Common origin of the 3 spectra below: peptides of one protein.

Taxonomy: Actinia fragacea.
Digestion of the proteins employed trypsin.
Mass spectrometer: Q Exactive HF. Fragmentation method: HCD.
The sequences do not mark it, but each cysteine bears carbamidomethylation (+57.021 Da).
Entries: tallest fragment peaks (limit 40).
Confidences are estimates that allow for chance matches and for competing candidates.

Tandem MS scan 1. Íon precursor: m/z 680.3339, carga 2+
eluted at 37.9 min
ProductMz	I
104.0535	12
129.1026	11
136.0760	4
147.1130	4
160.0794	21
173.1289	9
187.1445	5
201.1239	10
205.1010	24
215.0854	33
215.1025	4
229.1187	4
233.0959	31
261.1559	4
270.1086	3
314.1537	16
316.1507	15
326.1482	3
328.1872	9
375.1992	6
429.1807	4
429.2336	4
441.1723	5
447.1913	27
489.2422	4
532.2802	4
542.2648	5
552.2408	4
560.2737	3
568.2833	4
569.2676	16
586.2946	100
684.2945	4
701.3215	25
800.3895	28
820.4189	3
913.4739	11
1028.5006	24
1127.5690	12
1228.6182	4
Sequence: MTVDIVDPNNNK, 99%
Annotated peaks: 147.1130 y1 | 261.1559 y2 | 375.1992 y3 | 489.2422 y4 | 586.2946 y5 | 701.3215 y6 | 800.3895 y7 | 913.4739 y8 | 1028.5006 y9 | 1127.5690 y10 | 1228.6182 y11 | 233.0959 b2 | 447.1913 b4 | 560.2737 b5 | 129.1026 y1-H2O | 569.2676 y5-NH3 | 684.2945 y6-NH3 | 215.0854 b2-H2O | 314.1537 b3-H2O | 429.1807 b4-H2O | 542.2648 b5-H2O | 205.1010 a2 | 532.2802 a5 | 173.1289 TV-CO internal | 201.1239 TV internal | 215.1025 VD internal | 229.1187 DI internal | 316.1507 TVD internal | 326.1482 PNN internal | 328.1872 VDI internal | 429.2336 TVDI internal | 441.1723 DPNN internal | 104.0535 immonium M

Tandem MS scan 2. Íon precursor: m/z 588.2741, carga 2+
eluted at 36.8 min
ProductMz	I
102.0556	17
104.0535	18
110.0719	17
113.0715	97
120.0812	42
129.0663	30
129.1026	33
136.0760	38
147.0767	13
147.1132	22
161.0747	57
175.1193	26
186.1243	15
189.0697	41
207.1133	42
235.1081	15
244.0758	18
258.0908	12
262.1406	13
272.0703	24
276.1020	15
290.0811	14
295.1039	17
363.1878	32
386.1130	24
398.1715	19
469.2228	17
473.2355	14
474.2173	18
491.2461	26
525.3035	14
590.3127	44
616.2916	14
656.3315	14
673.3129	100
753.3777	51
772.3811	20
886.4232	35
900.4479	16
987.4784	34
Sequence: GMSFYVQTDK, 99%
Annotated peaks: 147.1132 y1 | 262.1406 y2 | 363.1878 y3 | 491.2461 y4 | 590.3127 y5 | 753.3777 y6 | 900.4479 y7 | 987.4784 y8 | 189.0697 b2 | 276.1020 b3 | 129.1026 y1-H2O | 473.2355 y4-H2O | 474.2173 y4-NH3 | 258.0908 b3-H2O | 161.0747 a2 | 207.1133 SF-CO internal | 235.1081 SF internal | 398.1715 SFY internal | 104.0535 immonium M | 120.0812 immonium F | 136.0760 immonium Y
Another precursor seems to contribute: ECNVGFMYR, 2+, precursor 588.25. Ions: 175.1193 y1 | 290.0811 b2 | 469.2228 y3 | 616.2916 y4 | 673.3129 y5 | 772.3811 y6 | 886.4232 y7

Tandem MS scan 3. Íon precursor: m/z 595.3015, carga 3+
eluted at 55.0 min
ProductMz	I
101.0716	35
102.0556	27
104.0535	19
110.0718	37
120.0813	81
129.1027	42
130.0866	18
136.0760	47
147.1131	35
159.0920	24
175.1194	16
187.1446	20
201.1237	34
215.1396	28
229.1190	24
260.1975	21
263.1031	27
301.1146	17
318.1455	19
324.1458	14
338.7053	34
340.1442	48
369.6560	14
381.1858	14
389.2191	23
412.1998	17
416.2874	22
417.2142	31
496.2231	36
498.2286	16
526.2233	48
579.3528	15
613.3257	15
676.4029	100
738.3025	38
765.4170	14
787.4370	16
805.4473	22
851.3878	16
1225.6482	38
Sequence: MAHWPDLQEPYGVIK, 99%
Annotated peaks: 147.1131 y1 | 260.1975 y2 | 416.2874 y4 | 579.3528 y5 | 676.4029 y6 | 338.7053 y6²⁺ | 805.4473 y7 | 340.1442 b3 | 526.2233 b4 | 738.3025 b6 | 369.6560 b6²⁺ | 851.3878 b7 | 129.1027 y1-H2O | 130.0866 y1-NH3 | 787.4370 y7-H2O | 498.2286 a4 | 201.1237 DL-CO internal | 229.1190 DL internal | 318.1455 PYG internal | 324.1458 HW internal | 417.2142 PYGV internal | 101.0716 immonium Q | 102.0556 immonium E | 104.0535 immonium M | 110.0718 immonium H | 136.0760 immonium Y | 159.0920 immonium W

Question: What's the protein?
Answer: CD109 antigen (LOC116299474, A0A6P8I7L3, Actinia tenebrosa).

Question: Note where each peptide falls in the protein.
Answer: GMSFYVQTDK (124-133), MTVDIVDPNNNK (160-171), MAHWPDLQEPYGVIK (172-186).

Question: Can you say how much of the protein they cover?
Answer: Of the 1492 residues in the protein, the peptides cover 37, or 2%.